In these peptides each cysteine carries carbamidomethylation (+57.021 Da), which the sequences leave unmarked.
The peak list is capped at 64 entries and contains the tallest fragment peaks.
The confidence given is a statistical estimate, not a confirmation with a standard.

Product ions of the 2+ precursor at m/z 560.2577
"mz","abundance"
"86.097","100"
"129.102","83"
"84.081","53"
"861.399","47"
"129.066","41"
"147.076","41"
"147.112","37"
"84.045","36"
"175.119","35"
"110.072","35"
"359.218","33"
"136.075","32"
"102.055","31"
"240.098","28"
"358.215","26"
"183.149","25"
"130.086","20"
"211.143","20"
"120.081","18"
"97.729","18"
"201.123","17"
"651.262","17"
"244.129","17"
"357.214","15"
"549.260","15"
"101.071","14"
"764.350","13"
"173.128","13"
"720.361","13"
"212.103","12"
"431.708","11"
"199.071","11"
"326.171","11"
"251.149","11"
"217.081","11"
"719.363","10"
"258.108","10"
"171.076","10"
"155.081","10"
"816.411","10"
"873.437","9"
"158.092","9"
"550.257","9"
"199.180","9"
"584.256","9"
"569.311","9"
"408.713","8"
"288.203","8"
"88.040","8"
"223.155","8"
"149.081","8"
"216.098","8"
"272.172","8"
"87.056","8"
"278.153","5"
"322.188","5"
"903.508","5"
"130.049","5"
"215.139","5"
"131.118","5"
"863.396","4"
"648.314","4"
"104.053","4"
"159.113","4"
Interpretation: DMGPGLGSETR (90%); alternatively EQPLDEEMK isolated at M+1 (10%)
Mods: none
Monoisotopic mass: 1118.5026 Da
Precursor error: -1.6 ppm
Intensity explained: 23%
Bond coverage: 5 of 10
Order taken from the database: D1-M2, G5-L6, G7-T10
Ion assignments for the first candidate: 175.119 is y1, 549.260 is y5, 719.363 is y7, 816.411 is y8, 408.713 is y8++, 873.437 is y9, 158.092 is y1-NH3, 88.040 is a1, 84.045 is imm E-H2O, 86.097 is imm L/I, 102.055 is imm E, 104.053 is imm M

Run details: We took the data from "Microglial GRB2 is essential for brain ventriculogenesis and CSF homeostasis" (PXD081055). Organism of origin: Mus musculus. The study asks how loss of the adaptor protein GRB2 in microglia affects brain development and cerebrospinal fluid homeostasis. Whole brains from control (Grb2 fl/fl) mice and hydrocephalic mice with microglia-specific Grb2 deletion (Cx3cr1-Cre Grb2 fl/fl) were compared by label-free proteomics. Digestion: trypsin. Tandem mass spectra were obtained on Q Exactive Plus by means of HCD fragmentation.